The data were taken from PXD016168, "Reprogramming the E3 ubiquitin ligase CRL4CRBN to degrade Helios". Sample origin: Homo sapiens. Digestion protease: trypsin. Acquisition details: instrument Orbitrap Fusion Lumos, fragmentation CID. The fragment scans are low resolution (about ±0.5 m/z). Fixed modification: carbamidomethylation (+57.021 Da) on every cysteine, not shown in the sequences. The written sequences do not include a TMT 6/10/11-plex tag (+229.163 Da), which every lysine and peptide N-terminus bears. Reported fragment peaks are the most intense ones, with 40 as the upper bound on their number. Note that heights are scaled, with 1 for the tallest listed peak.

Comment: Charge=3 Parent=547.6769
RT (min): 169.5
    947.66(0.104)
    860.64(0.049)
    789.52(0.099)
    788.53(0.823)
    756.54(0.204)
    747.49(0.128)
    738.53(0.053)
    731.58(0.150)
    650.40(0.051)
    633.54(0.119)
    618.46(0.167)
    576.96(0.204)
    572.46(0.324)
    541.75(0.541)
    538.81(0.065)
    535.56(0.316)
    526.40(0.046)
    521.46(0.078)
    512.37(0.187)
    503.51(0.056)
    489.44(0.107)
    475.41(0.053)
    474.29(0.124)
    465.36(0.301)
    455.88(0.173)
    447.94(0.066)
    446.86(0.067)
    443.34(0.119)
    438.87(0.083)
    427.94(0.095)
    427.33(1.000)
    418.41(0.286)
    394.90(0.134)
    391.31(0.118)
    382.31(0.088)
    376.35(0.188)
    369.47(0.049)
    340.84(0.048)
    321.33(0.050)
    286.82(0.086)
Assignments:
- 376.35: y1
- 572.46: y3
- 286.82: y3++
- 756.54: y5
- 427.33: y6++
- 455.88: y7++
- 512.37: y8++
- 618.46: b3
- 731.58: b4
- 788.53: b5
- 394.90: b5++
- 443.34: b6++
- 535.56: b8++
- 633.54: b10++
- 738.53: y5-H2O
- 418.41: y6-H2O++
- 446.86: y7-H2O++
- 503.51: y8-H2O++
- 526.40: b8-H2O++
- 541.75: p-H2O+++
- 789.52: b5 isotope
Putative peptide: LFQLGPPSPVK - near certain, 99%
Chemical formula: C73[13C]8H131N15[15N]2O18
Monoisotopic mass: 1640.0067 Da
Mass error: +1.3 ppm
Matched intensity: 73%
Bonds covered: 6 of 10
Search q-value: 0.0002